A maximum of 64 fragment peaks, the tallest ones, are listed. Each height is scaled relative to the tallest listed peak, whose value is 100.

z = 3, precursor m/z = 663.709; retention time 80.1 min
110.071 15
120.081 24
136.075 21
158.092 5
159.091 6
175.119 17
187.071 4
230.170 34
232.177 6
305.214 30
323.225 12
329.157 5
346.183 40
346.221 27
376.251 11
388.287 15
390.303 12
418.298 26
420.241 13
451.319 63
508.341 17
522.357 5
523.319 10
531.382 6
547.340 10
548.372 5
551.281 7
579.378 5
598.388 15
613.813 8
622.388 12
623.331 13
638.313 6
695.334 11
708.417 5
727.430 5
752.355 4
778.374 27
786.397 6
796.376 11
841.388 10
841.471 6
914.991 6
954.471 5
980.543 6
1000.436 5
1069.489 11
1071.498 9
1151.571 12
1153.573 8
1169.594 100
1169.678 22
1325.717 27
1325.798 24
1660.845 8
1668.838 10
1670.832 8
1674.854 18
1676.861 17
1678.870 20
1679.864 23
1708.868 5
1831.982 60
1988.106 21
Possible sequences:
* (tmtpro)-LLATEQEDAAVAK(tmtpro), carrying a sodium ion in place of a proton (+21.982 Da) at an undetermined site | 0.40
What each peak is:
cleaved tag: 305.214
a1: 390.303
b1: 418.298
y1: 451.319
y2: 522.357
b2: 531.382

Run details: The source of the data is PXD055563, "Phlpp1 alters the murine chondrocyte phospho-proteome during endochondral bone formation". The sample originates from Mus musculus. Conditions of this sample: material: chondrocytes; extract: total protein (unenriched); fraction: 03. Protein digestion was performed with trypsin. Measured on Orbitrap Fusion Lumos.